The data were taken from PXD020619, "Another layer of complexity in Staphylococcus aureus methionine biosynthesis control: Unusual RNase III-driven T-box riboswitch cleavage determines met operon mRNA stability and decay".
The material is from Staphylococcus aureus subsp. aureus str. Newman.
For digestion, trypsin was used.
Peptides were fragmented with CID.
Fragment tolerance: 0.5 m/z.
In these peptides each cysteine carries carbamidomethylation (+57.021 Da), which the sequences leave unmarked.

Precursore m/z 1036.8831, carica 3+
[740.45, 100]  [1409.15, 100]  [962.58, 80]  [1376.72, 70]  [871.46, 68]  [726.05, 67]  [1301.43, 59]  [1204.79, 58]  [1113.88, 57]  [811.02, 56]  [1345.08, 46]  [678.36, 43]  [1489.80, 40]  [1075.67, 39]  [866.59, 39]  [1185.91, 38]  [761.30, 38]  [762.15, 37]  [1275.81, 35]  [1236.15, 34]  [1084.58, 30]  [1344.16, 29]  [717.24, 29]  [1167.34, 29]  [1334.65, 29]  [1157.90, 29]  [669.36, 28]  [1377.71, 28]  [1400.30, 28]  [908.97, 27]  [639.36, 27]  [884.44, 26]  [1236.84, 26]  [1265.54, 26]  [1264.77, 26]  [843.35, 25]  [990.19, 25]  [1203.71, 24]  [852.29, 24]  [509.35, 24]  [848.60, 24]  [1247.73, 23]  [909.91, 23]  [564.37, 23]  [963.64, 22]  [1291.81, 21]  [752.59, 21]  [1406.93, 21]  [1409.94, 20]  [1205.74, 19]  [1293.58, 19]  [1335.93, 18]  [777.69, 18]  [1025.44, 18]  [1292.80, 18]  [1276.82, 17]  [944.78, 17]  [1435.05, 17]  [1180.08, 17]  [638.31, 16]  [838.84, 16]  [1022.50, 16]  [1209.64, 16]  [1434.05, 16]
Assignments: nothing assigned
Sequences that fit: no reliable match